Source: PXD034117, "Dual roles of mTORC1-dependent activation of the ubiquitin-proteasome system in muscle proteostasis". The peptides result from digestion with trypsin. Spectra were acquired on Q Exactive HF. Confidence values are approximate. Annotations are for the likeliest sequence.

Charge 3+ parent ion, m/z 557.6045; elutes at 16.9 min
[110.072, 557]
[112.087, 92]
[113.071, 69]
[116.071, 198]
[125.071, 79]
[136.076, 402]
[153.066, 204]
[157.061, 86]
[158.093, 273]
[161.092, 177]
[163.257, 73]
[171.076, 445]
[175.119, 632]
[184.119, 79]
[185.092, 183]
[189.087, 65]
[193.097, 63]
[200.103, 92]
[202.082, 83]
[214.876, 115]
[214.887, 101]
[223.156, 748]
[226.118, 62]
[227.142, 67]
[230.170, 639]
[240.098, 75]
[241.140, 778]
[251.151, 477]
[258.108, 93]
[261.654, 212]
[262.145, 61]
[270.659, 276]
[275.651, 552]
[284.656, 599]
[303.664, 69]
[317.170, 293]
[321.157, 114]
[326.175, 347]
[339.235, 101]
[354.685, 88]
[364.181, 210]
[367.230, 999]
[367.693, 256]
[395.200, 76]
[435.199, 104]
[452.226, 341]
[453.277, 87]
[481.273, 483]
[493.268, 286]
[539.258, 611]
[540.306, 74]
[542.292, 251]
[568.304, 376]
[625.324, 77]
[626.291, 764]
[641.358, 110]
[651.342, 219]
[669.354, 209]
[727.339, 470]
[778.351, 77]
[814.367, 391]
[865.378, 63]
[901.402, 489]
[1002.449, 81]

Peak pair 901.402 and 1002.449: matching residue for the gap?
It works out to 101.047, which fits threonine (T) (residue mass 101.048).

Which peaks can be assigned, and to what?
y1 (175.119) | y3 (395.200) | y4 (452.226) | y5 (539.258) | y6 (626.291) | y7 (727.339) | y8 (814.367) | y9 (901.402) | y10 (1002.449) | b1 (367.230) | b1^2+ (184.119) | b2 (481.273) | b2^2+ (241.140) | b3 (568.304) | b3^2+ (284.656) | b4 (669.354) | y1-17 (158.093) | y2-17 (321.157) | y4-17 (435.199) | b3-18^2+ (275.651) | b4-18 (651.342) | b4-18^2+ (326.175) | a1 (339.235) | a2 (453.277) | a3 (540.306) | a4 (641.358) | internal ST-28 (161.092) | internal ST-18 (171.076) | internal ST (189.087) | internal NS (202.082) | Imm-H (110.072) | Imm-R-17 (112.087) | Imm-Y (136.076) | cleaved tag (230.170)

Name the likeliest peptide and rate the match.
[TMT6plex]-HNSTTSSTSSGGYR (99%)

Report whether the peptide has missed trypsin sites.
None.